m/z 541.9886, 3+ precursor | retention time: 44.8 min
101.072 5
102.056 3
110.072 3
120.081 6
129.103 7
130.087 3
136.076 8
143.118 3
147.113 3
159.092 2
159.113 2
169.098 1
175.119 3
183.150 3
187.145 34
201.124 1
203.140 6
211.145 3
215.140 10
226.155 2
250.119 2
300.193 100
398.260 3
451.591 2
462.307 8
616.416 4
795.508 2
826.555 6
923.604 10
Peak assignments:
187.145,a2
923.604,y8
215.140,b2
462.307,y8²⁺
129.103,y1-H2O
826.555,y7
616.416,y5
102.056,immonium E
130.087,y1-NH3
147.113,y1
211.145,int(PL)
183.150,int(PL-CO)
201.124,int(TV)
Leading candidate: TLVGSENPPLTVIRK (fairly high)
PTMs: none | Monoisotopic mass: 1622.9356 Da | Mass error: +5.2 ppm | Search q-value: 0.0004 | Taxon: Equus caballus | Observed mass: 1622.944 Da | Residues the ladder does not order: T1-L2, V3-N7, P9-L10, T11-R14

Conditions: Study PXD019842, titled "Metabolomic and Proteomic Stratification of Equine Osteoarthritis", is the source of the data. Sample from Equus caballus. Synovial fluid treated with hyaluronidase and filtered; native or ProteoMiner-depleted; trypsin (plus Lys-C for depleted) digestion; nanoLC Q Exactive, 60, 90 or 120 min gradients. Sample details: material: synovial fluid; extract: ProteoMiner depleted. Proteolytic enzyme: trypsin. MS used: Q Exactive.